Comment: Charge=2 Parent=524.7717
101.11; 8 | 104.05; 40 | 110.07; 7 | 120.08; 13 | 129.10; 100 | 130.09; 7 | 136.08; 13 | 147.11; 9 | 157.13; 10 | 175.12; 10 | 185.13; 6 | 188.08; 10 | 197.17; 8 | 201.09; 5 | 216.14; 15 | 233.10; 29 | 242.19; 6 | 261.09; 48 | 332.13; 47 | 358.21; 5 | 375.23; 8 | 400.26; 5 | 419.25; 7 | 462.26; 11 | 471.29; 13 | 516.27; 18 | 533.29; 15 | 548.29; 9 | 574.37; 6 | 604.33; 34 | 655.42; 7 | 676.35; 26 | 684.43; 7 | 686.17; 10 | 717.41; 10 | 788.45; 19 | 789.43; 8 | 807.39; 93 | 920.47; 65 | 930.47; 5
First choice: MEAIAASKLD (0.99)
PTMs: none | Calculated mass: 1047.5270 Da | Mass error: +1.7 ppm | Matched intensity: 38% | Bond coverage: 6 of 9 | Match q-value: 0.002 | Neutral mass: 1047.529 Da
Ion assignments:
261.09 b2
332.13 b3
104.05 imm(M)
604.33 y6
233.10 a2
788.45 y8
516.27 y5-NH3
533.29 y5
462.26 y4
717.41 y7
101.11 imm(K)
375.23 y3
400.26 internal-ASKL

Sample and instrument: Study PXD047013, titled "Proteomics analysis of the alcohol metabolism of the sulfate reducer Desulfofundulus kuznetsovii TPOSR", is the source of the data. The sample analysed here came from Desulfofundulus sp. TPOSR. Conditions of this sample: strain: TPOSR (DSM 110707); genome: GCF_011393055.1; material: cells; treatment: lactate (20 mM) as electron donor; time: mid-exponential phase. The enzyme used for digestion was trypsin. Instrument used: Orbitrap Exploris 480. Fragmentation used: HCD.